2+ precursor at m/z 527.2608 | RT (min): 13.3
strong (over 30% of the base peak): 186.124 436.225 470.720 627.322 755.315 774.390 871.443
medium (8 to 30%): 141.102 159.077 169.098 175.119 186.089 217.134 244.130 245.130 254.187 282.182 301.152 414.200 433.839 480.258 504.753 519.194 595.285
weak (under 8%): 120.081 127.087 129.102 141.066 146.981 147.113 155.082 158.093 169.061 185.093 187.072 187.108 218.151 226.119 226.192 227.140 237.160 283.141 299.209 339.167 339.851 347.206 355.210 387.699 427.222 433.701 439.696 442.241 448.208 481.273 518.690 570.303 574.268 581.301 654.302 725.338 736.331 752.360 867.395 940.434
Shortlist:
1. LK(cam)C(cam)DSAFR	highly likely, 90%
Modifications: carbamidomethylation on K2 and carbamidomethylation on C3
Chemical formula: C44H72N14O14S
Precursor mass error: -0.3 ppm
Bonds covered: 5 of 7
Protein match: Cyclic GMP-AMP synthase (CGAS, Q8N884)
Species: Homo sapiens
Observed mass: 1052.507 Da
Order taken from the database: S5-F7
Peaks accounted for: 120.08 [immonium F]; 158.09 [y1-NH3]; 175.12 [y1]; 282.18 [b2-NH3]; 299.21 [b2]; 470.72 [y7++]; 480.26 [y4]; 574.27 [b4]; 595.29 [y5]; 755.32 [y6]; 940.43 [y7]

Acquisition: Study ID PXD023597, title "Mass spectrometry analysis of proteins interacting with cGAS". The sample was taken from Homo sapiens. The sample: strain: HEK293A; material: cell lysate immunoprecipitate; extract: S-protein agarose pull-down, SDS-PAGE gel slices, trypsin digest. Enzyme used for proteolysis: trypsin. Spectra from LTQ Orbitrap Elite, fragmentation method HCD.